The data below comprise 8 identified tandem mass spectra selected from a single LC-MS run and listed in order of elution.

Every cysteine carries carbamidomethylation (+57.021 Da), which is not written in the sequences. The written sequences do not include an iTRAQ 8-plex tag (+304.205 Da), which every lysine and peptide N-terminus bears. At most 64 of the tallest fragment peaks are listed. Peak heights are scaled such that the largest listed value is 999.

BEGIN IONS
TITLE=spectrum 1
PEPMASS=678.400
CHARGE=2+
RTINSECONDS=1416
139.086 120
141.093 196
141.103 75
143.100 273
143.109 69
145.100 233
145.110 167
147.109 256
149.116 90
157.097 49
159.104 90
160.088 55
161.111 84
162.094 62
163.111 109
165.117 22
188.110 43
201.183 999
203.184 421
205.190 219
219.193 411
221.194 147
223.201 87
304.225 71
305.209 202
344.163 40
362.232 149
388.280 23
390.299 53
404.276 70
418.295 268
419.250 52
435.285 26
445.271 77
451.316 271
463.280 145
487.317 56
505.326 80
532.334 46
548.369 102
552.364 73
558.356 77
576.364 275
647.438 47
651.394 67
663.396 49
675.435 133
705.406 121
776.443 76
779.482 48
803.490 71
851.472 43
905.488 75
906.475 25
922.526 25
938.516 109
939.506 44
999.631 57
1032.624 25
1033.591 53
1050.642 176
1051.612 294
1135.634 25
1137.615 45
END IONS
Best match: LSAEAEK
Est. probability: 0.98
Monoisotopic mass: 1354.7918 Da
Protein's organism: Homo sapiens
Matched peaks:
451.316,y1
651.394,y3
851.472,y5
418.295,b1
505.326,b2
576.364,b3
705.406,b4
776.443,b5
905.488,b6
487.317,b2-H2O
558.356,b3-H2O
390.299,a1
548.369,a3
305.209,tag ion

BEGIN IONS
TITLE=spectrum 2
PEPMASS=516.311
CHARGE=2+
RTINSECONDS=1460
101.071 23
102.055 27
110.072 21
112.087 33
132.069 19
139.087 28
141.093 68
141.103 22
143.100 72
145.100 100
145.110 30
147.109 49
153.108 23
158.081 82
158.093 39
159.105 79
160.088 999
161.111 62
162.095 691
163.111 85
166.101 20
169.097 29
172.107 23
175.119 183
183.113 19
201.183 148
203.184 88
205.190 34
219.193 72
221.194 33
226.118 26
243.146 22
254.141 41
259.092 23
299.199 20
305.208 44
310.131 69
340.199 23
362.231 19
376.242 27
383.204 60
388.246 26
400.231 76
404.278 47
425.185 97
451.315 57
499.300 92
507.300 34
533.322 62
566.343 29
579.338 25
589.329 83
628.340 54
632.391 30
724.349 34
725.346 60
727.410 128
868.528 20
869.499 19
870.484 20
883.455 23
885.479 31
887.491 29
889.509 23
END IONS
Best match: VEVPAGR
Est. probability: 0.90
Monoisotopic mass: 1030.6078 Da
Matched peaks:
175.119,y1
400.231,y4
499.300,y5
628.340,y6
404.278,b1
533.322,b2
632.391,b3
158.093,y1-NH3
383.204,y4-NH3
507.300,prec-H2O++
102.055,imm. E
112.087,imm. R-NH3

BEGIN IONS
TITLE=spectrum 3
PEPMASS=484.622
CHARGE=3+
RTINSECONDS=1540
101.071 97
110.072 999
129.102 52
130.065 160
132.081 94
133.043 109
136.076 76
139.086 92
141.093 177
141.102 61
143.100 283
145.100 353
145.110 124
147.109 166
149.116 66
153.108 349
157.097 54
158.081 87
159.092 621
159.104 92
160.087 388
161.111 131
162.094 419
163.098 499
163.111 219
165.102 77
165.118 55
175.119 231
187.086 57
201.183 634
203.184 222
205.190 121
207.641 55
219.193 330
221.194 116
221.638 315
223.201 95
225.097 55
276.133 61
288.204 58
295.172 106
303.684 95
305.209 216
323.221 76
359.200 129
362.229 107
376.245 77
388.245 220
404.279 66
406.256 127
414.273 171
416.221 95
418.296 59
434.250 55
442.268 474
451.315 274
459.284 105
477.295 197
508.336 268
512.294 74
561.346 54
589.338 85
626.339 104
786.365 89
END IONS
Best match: HFQNLGK
Est. probability: 0.99
Monoisotopic mass: 1450.8506 Da
Protein's organism: Homo sapiens
Matched peaks:
451.315,y1
508.336,y2
442.268,b1
221.638,b1++
589.338,b2
295.172,b2++
359.200,b3++
416.221,b4++
414.273,a1
561.346,a2
101.071,imm. Q
110.072,imm. H
305.209,tag ion

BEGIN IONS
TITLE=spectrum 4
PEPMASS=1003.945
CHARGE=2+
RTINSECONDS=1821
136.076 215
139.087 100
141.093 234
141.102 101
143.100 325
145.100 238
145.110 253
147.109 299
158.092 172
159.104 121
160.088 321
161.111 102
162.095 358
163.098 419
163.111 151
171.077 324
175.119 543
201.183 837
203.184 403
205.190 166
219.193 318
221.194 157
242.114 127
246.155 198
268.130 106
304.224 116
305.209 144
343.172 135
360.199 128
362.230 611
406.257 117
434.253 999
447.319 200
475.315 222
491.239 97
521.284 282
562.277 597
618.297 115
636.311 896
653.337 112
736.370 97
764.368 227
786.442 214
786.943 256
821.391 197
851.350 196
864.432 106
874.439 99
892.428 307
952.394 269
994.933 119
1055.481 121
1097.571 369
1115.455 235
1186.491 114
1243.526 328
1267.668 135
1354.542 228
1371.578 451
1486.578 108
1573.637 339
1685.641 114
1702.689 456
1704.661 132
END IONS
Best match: ESDQGAYTCEAMNAR
Est. probability: 0.99
Monoisotopic mass: 2005.8776 Da
Protein's organism: Homo sapiens
Matched peaks:
175.119,y1
246.155,y2
360.199,y3
491.239,y4
562.277,y5
851.350,y7
952.394,y8
1115.455,y9
1186.491,y10
1243.526,y11
1371.578,y12
1486.578,y13
1573.637,y14
434.253,b1
521.284,b2
636.311,b3
764.368,b4
821.391,b5
892.428,b6
1055.481,b7
158.092,y1-NH3
343.172,y3-NH3
1354.542,y12-NH3
618.297,b3-H2O
406.257,a1
736.370,a4
864.432,a6
994.933,prec-H2O++
136.076,imm. Y
305.209,tag ion

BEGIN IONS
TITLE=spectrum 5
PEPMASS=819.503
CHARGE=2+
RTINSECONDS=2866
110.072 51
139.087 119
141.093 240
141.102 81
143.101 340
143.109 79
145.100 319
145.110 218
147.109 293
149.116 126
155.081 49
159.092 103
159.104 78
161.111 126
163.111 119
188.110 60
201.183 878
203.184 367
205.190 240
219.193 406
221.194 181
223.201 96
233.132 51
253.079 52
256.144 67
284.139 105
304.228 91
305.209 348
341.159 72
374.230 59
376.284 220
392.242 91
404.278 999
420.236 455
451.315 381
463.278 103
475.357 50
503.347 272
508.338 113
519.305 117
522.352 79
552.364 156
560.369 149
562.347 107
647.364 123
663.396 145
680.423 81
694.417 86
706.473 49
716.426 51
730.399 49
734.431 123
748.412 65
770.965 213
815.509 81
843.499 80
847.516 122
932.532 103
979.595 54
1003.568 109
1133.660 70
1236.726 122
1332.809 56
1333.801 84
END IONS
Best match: DVQTALALAK
Est. probability: 0.99
Monoisotopic mass: 1636.9973 Da
Protein's organism: Homo sapiens
Matched peaks:
451.315,y1
522.352,y2
706.473,y4
420.236,b1
519.305,b2
647.364,b3
748.412,b4
932.532,b6
1003.568,b7
730.399,b4-H2O
392.242,a1
305.209,tag ion

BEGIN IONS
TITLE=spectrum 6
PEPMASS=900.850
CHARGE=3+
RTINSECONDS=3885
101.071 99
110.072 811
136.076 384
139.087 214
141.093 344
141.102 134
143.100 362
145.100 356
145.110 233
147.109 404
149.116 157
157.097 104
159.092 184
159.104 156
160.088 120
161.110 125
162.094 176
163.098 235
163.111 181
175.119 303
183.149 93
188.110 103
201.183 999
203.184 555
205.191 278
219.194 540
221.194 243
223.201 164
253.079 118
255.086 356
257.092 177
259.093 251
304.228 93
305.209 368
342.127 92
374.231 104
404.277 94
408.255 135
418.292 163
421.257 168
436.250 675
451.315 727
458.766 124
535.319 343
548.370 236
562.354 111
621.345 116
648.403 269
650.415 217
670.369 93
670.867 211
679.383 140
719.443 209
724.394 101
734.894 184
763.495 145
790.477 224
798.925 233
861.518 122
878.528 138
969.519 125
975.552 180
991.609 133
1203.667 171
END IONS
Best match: MVLAAAGGVEHQQLLDLAQK
Est. probability: 0.99
Monoisotopic mass: 2699.5254 Da
Protein's organism: Homo sapiens
Matched peaks:
451.315,y1
650.415,y3
763.495,y4
878.528,y5
991.609,y6
436.250,b1
535.319,b2
648.403,b3
719.443,b4
790.477,b5
861.518,b6
975.552,b8
1203.667,b10
670.867,b11++
734.894,b12++
798.925,b13++
969.519,b16++
562.354,y2-NH3
408.255,a1
101.071,imm. Q
110.072,imm. H
305.209,tag ion

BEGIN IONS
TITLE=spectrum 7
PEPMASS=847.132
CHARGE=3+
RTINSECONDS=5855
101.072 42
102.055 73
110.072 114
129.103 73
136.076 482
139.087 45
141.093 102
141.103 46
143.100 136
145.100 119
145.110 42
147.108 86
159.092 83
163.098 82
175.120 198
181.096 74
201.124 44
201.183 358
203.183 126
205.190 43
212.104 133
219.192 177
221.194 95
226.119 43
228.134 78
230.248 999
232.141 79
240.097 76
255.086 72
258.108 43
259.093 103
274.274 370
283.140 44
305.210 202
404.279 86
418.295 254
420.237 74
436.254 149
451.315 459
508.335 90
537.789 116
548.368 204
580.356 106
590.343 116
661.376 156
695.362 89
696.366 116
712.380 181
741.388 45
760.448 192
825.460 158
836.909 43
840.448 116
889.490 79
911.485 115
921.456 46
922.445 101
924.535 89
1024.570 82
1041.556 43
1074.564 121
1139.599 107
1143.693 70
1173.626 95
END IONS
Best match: LGDAVEQGVINNTVLGYFIGR
Est. probability: 0.99
Monoisotopic mass: 2538.3749 Da
Protein's organism: Homo sapiens
Matched peaks:
175.120,y1
232.141,y2
712.380,y6
825.460,y7
924.535,y8
1139.599,y10
418.295,b1
590.343,b3
661.376,b4
760.448,b5
889.490,b6
1074.564,b8
1173.626,b9
695.362,y6-NH3
101.072,imm. Q
102.055,imm. E
136.076,imm. Y
305.210,tag ion

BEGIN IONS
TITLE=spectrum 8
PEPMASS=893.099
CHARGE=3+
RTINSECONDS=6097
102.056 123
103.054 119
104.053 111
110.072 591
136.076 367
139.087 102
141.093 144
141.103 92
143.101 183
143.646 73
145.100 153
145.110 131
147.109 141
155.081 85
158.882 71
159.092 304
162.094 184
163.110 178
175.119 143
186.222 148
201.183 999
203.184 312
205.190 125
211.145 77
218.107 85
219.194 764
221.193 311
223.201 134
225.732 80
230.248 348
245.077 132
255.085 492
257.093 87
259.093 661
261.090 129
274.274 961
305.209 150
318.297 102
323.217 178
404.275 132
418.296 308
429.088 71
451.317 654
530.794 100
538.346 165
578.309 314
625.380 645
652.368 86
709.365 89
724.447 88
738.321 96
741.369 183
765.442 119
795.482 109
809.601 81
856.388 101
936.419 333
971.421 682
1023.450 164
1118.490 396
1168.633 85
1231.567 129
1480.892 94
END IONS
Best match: GSEYDDFLDEFMEAVSSK
Est. probability: 0.99
Monoisotopic mass: 2676.2726 Da
Protein's organism: Homo sapiens
Matched peaks:
451.317,y1
538.346,y2
625.380,y3
724.447,y4
795.482,y5
578.309,b3
741.369,b4
856.388,b5
971.421,b6
1118.490,b7
1231.567,b8
102.056,imm. E
104.053,imm. M
136.076,imm. Y
305.209,tag ion

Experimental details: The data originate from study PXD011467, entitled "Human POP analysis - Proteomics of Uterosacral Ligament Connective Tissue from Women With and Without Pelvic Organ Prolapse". Origin (species): Homo sapiens. Peptides were generated by digestion with trypsin. The peptides were measured on Q Exactive.